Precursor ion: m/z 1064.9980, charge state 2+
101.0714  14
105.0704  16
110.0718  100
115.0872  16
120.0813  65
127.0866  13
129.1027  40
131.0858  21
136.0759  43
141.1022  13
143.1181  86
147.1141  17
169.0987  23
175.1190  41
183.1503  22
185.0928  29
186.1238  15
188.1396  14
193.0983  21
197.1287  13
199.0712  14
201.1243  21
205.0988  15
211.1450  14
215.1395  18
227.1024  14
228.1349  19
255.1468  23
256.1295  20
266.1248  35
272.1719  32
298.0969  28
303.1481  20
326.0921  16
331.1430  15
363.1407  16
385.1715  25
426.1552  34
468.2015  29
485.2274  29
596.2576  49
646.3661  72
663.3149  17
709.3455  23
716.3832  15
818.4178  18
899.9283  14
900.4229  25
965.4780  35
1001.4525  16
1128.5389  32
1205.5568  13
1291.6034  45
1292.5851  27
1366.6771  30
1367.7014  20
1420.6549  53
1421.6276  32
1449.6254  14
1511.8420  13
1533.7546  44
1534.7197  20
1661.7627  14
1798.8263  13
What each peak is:
immonium Q 101.07
immonium H 110.07
immonium F 120.08
immonium Y 136.08
a1 143.12
y1 175.12
int. LP-CO 183.15
int. FG 205.10
int. LP 211.15
int. NL 228.13
y2-NH3 255.15
int. HQ 266.12
y2 272.17
int. C(+57.02)H 298.10
a2 303.15
b2 331.14
int. C(+57.02)HQ 426.16
b3 468.20
b4 596.26
y5 646.37
b5 709.35
y7 818.42
y14++ 899.93
y14++ isotope 900.42
y8 965.48
b7 1001.45
y9 1128.54
y10 1291.60
y11 1420.65
y12 1533.75
y13 1661.76
y14 1798.83
Putative peptide: (+57.02)-IC(+57.02)HQIEYYFGDFNLPR
Posterior probability: 85%
Modified residues: carbamidomethylation on the N-terminus and carbamidomethylation on C2
Formula: C98H137N25O27S
Monoisotopic mass: 2127.9836 Da
Mass error: -1.0 ppm
Cleavages seen: 11 of 15
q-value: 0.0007
Species: Homo sapiens
Residues whose order the peaks leave open: I1-C2, G10-D11, F12-L14

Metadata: Species in the dataset: Escherichia coli and Homo sapiens. Experimental condition: strain: HEK-293; material: cells; method: Q Exactive, data-dependent HCD, unlabeled. Proteins were subjected to digestion with trypsin. The method of fragmentation was HCD.